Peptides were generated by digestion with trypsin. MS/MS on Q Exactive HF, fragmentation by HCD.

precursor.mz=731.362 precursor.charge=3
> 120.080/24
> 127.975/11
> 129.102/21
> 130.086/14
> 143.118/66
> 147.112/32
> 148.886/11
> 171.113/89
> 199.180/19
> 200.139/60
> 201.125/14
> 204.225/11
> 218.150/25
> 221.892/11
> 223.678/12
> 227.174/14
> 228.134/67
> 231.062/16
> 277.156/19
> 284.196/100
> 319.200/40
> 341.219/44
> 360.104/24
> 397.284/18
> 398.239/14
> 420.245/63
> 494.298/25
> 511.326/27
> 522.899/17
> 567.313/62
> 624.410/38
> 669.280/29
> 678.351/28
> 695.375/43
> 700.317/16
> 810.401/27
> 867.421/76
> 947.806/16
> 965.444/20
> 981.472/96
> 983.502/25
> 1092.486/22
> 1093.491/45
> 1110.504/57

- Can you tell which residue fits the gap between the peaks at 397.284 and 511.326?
  Subtraction gives 114.042, which matches the residue mass of asparagine (N) (114.043).

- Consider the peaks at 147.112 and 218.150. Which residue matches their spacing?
  Gap 71.038: alanine (A), residue mass 71.037.

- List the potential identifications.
  AVLINIEDDVENGDQFTTAK, probability 99%

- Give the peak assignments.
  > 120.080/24 F immonium
> 127.975/11 ?
> 129.102/21 y1-H2O
> 130.086/14 y1-NH3
> 143.118/66 a2
> 147.112/32 y1
> 148.886/11 ?
> 171.113/89 b2
> 199.180/19 internal LI-CO
> 200.139/60 y2-H2O
> 201.125/14 y2-NH3
> 204.225/11 ?
> 218.150/25 y2
> 221.892/11 ?
> 223.678/12 ?
> 227.174/14 internal LI
> 228.134/67 internal IN
> 231.062/16 internal DD
> 277.156/19 ?
> 284.196/100 b3
> 319.200/40 y3
> 341.219/44 internal LIN
> 360.104/24 internal EDD
> 397.284/18 b4
> 398.239/14 ?
> 420.245/63 y4
> 494.298/25 b5-NH3
> 511.326/27 b5
> 522.899/17 ?
> 567.313/62 y5
> 624.410/38 b6
> 669.280/29 ?
> 678.351/28 y6-NH3
> 695.375/43 y6
> 700.317/16 ?
> 810.401/27 y7
> 867.421/76 y8
> 947.806/16 ?
> 965.444/20 ?
> 981.472/96 y9
> 983.502/25 b9
> 1092.486/22 y10-H2O
> 1093.491/45 y10-NH3
> 1110.504/57 y10

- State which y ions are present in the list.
  y1, y2, y3, y4, y5, y6, y7, y8, y9 and y10.

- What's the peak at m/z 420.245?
  Identity of m/z 420.245: y4 - the last 4 residues (TTAK), charge 1+.

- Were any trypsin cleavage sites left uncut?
  No.

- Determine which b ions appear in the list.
  b2, b3, b4, b5, b6 and b9.